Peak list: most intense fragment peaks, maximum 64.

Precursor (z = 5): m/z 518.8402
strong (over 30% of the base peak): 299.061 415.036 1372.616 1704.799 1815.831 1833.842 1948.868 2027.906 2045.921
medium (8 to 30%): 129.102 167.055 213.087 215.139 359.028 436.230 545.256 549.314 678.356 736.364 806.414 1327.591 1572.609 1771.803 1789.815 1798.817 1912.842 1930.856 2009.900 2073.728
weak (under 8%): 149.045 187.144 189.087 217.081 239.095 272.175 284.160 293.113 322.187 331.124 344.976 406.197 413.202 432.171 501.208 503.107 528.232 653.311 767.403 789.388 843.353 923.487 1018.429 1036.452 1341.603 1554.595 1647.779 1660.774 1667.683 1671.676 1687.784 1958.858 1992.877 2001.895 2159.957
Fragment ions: no assignments
Rank 1: no reliable match
Neutral mass: 2589.165 Da

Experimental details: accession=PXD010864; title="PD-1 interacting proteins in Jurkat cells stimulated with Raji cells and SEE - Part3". The sample originates from Homo sapiens. Conditions of this sample: strain: Jurkat T cells with Raji B cells; material: cell lysate; extract: Strep-Tactin affinity purification of PD-1 complexes. Cleavage enzyme: trypsin. Data acquired on Orbitrap Fusion Lumos. Peaks come from MaxQuant's processed lists, in which most multiply charged fragments are given as 1+.